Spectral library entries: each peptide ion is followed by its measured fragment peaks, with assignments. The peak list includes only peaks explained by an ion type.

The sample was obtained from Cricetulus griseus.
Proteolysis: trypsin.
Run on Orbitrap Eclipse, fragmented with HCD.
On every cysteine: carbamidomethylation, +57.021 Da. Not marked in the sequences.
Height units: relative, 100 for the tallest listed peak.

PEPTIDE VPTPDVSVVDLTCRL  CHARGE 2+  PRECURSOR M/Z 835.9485
1062.558 / 100 <y9>
876.459 / 49 <y7>
298.175 / 48 <b3>
197.128 / 47 <b2>
662.365 / 40 <y5>
975.533 / 37 <y8>
786.411 / 35 <y14^2>
777.395 / 32 <y6>
1161.619 / 29 <y10>
169.133 / 26 <a2>
549.280 / 11 <y4>
479.261 / 7 <y8-H2O^2>
Estimated probability: 0.90

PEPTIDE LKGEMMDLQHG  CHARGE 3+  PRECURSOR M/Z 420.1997
213.098 / 100 <y2>
569.265 / 62 <y5>
559.290 / 30 <b5>
324.128 / 24 <y3-NH3>
454.237 / 18 <y4>
428.255 / 16 <b4>
341.157 / 15 <y3>
700.307 / 14 <y6>
323.145 / 13 <y3-H2O>
446.206 / 13 <internal KGEM>
494.236 / 9 <internal DLQH>
318.112 / 9 <internal GEM>
805.357 / 7 <b7>
573.252 / 7 <y10^2>
551.255 / 6 <y5-H2O>
379.211 / 6 <internal LQH>
Estimated probability: 0.99